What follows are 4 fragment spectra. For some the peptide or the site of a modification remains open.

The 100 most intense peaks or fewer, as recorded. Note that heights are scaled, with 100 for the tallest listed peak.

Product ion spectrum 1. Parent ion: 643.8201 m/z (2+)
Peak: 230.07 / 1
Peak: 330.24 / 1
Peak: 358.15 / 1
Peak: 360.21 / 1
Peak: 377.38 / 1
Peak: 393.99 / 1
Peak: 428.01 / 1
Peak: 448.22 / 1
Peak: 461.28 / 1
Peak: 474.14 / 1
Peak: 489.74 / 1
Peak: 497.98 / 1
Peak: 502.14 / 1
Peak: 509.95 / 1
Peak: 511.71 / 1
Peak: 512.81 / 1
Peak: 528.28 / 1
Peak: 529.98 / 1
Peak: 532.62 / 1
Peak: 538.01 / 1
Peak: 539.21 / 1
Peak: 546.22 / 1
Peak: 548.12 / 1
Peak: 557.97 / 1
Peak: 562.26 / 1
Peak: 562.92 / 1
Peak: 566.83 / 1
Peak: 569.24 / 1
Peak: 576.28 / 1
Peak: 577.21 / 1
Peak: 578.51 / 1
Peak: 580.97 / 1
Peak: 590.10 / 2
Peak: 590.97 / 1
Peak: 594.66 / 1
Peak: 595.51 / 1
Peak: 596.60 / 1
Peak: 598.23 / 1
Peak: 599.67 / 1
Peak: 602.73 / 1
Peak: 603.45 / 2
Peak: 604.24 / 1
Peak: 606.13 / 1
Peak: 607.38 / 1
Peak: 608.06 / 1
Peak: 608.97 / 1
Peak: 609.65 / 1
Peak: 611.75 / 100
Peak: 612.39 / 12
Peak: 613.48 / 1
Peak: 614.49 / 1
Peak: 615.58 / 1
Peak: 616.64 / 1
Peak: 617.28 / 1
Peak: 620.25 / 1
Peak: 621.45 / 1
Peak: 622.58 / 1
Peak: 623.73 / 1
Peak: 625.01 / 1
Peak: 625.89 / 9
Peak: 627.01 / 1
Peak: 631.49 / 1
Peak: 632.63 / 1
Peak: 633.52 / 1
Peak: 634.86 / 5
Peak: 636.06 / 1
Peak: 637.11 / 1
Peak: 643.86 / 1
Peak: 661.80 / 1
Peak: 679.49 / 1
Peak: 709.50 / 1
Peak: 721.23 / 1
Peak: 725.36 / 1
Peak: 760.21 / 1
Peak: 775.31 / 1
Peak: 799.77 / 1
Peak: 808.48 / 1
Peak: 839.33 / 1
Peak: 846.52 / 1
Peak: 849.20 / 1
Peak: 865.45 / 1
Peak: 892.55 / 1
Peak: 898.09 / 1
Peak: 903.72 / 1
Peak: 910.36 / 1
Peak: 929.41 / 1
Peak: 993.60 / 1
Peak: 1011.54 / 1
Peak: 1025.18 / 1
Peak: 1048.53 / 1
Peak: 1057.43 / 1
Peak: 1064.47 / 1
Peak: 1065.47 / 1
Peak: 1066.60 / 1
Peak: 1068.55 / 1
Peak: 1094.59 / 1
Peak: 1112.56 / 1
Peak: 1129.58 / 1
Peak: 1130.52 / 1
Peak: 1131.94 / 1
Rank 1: (+229.16)-QGM(+15.99)YNATTR 40%; another sequence or form 60%
Identified fragments:
prec-H2O(2+)	634.86

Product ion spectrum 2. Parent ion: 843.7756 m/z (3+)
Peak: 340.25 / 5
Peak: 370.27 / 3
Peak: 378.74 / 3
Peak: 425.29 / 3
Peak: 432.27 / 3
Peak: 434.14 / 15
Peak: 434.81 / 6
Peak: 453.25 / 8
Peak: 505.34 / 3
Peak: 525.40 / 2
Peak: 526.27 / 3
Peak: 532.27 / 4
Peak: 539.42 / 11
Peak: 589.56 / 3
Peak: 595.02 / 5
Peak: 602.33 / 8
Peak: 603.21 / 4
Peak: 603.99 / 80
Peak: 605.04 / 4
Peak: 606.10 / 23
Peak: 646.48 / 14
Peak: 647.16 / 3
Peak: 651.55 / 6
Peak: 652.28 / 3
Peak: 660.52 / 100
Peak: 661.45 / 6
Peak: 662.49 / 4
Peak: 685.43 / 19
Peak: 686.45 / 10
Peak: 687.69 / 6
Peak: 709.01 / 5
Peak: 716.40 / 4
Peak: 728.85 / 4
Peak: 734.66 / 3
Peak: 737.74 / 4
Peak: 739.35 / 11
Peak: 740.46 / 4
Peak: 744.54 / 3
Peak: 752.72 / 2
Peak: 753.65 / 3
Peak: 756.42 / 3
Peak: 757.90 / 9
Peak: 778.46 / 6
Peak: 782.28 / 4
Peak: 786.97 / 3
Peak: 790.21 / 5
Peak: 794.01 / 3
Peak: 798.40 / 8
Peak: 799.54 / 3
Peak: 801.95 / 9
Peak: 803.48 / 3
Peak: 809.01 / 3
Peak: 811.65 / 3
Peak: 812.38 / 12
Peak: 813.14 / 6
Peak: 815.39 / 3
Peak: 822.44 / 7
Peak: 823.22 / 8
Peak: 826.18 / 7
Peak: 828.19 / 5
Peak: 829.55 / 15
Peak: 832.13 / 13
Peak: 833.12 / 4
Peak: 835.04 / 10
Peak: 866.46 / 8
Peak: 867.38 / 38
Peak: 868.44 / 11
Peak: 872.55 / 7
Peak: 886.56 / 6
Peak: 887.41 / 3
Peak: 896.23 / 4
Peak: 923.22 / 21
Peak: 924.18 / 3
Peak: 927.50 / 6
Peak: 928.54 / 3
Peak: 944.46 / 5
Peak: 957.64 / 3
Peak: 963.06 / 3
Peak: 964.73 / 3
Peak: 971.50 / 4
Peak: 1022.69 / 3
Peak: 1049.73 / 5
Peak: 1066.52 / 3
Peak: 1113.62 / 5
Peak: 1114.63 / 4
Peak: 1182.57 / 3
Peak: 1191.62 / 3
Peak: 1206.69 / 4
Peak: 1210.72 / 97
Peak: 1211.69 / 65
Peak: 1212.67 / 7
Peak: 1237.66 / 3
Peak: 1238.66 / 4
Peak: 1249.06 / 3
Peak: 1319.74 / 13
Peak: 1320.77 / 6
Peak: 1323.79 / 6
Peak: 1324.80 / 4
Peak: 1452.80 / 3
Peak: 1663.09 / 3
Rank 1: (+229.16)-GAEDHQPLEIPGEELPGVVSAR 99%
Identified fragments:
b10(2+)	660.52
y12	1210.72
b9(2+)	603.99
y12 iso1	1211.69
b6	867.38
y12(2+)	606.10
b15(2+)	923.22
y7	685.43
b6(2+)	434.14
b10	1319.74
y16(2+)	832.13
b5	739.35
b6 iso1	868.44
b8(2+)	539.42
y7 iso1	686.45
b13(2+)	801.95
b4	602.33
b14(2+)	866.46
y13	1323.79
b10 iso1	1320.77
y9	927.50
b11(2+)	709.01
y11	1113.62
b2-H2O	340.25
b9	1206.69
b16(2+)	971.50
b5 iso1	740.46
y13 iso1	1324.80
y11 iso1	1114.63
b4 iso1	603.21
y4	432.27
y14	1452.80
y9 iso1	928.54

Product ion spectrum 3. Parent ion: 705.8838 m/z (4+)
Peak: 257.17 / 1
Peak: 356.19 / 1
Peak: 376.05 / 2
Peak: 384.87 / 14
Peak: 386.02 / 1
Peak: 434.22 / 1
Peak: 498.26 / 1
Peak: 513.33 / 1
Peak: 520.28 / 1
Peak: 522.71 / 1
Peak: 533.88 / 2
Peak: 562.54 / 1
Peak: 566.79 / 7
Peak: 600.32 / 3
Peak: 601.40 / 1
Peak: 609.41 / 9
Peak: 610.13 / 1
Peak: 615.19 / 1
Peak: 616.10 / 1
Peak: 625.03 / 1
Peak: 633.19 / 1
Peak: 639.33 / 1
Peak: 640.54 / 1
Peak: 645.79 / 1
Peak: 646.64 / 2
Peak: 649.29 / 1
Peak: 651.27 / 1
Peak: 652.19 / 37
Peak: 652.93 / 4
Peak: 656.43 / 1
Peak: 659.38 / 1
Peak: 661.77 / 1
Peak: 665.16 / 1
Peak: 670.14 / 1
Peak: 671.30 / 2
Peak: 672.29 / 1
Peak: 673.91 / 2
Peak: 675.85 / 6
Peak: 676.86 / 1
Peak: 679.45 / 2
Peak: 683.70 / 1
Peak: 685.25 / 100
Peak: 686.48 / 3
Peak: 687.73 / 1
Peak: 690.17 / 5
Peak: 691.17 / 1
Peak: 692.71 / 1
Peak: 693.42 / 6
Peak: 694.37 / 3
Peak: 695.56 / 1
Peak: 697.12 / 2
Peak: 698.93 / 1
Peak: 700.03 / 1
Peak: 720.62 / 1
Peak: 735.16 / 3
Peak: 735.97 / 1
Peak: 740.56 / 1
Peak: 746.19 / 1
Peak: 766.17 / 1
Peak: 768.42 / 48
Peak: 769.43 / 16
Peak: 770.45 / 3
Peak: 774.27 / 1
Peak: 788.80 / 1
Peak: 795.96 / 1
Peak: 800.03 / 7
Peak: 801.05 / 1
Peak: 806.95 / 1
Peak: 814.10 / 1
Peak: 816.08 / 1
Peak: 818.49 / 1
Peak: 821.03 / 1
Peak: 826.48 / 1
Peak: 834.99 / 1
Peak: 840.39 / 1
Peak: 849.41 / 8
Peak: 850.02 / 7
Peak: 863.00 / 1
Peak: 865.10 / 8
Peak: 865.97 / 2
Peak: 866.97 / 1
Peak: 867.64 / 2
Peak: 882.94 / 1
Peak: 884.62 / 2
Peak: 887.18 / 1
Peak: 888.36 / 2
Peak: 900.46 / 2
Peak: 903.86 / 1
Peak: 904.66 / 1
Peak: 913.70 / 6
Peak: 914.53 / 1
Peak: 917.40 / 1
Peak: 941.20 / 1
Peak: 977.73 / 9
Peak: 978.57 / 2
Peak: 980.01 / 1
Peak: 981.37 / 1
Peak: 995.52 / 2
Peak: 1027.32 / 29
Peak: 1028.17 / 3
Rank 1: (+229.16)-GYTVLGVEGHVQEVQQVPASQRPL 99%
Identified fragments:
y7	768.42
b17(2+)	1027.32
y7 iso1	769.43
y7(2+)	384.87
b16(2+)	977.73
b22(3+)	865.10
b13(2+)	800.03
b15(2+)	913.70
y5	600.32
y6	671.30
y6 iso1	672.29
y5 iso1	601.40

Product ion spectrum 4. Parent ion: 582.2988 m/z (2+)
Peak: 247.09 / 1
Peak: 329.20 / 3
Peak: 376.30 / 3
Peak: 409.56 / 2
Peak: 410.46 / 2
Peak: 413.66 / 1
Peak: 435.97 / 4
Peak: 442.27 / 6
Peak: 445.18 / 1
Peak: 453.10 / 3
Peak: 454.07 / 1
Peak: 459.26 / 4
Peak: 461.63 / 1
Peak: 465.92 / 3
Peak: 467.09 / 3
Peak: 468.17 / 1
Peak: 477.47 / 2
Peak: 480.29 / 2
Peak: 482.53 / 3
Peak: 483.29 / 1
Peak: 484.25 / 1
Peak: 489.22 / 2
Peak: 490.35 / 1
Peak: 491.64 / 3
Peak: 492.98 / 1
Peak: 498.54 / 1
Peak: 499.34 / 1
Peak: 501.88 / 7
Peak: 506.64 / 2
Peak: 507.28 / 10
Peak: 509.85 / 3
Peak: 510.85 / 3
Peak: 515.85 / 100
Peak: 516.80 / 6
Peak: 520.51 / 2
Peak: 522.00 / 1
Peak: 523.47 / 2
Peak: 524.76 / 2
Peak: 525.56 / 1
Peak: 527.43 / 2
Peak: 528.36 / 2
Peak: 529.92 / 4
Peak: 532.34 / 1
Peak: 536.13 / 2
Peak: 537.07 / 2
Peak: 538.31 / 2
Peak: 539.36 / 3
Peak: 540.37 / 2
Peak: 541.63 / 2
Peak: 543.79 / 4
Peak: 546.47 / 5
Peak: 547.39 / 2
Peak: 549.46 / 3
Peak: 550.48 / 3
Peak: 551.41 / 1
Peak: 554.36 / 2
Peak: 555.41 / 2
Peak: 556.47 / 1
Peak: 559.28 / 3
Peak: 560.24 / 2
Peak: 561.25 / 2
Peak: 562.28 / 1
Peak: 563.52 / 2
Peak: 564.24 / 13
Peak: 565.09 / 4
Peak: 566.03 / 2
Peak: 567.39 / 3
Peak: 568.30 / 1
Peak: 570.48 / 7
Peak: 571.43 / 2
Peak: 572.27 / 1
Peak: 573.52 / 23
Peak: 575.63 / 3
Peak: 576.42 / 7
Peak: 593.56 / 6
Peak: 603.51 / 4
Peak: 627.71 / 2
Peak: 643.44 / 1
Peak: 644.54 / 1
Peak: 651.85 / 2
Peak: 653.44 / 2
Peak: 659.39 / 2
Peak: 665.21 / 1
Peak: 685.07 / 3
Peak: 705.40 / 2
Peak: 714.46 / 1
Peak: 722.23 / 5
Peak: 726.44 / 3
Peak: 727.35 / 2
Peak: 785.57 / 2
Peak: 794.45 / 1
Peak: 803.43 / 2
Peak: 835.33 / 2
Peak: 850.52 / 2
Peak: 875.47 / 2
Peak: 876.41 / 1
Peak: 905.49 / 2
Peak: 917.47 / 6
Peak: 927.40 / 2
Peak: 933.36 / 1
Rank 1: (+229.16)-VIGSGC(+57.02)NLD 80%; another sequence or form 20%
Identified fragments:
prec-H2O(2+)	573.52
b2	442.27
b7	917.47
y7	722.23
b1	329.20
y8	835.33

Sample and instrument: The sample under study is from Rattus norvegicus. Recorded for this sample: strain: Han Wistar (RjHan:WI); time: 12 weeks on diet; diet: CDAA and CSAA animals mixed in one TMT plex. The digestion used trypsin. These are CID spectra acquired on Orbitrap Fusion Lumos. Fragment tolerance: 0.5 m/z.